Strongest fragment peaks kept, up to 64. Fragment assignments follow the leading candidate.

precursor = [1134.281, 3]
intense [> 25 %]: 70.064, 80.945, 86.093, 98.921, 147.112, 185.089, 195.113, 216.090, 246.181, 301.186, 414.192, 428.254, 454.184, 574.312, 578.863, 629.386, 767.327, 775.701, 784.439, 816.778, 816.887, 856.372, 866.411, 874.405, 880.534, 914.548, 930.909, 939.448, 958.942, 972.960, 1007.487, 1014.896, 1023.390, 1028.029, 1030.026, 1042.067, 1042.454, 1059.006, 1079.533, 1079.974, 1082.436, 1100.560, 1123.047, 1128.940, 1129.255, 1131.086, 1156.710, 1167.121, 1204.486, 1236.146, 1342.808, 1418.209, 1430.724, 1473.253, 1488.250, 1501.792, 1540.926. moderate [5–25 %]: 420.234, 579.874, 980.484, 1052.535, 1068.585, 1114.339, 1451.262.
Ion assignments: 1156.710 y10 | 70.064 immonium P | 1342.808 y12 | 578.863 y10^2 | 1167.121 y21^2 | 428.254 b4 | 147.112 y1 | 1430.724 y26^2 | 246.181 y2 | 1540.926 y14 | 1068.585 b10
Shortlist:
1. IVNTLNEGQVPSQDVVEVVVSPPFVFLPLVK with a potassium ion in place of a proton (+37.956 Da) (unlocalised) (40%)
2. anything else (60%)

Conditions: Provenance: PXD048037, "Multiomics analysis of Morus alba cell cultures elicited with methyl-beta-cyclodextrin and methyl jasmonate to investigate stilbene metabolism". The analysed material came from Morus alba. Conditions of this sample: material: suspension culture cells; extract: total protein, phenol extraction, tryptic digest; time: 72 h. Digest: trypsin. Measured on 6550 iFunnel Q-TOF LC/MS (CID).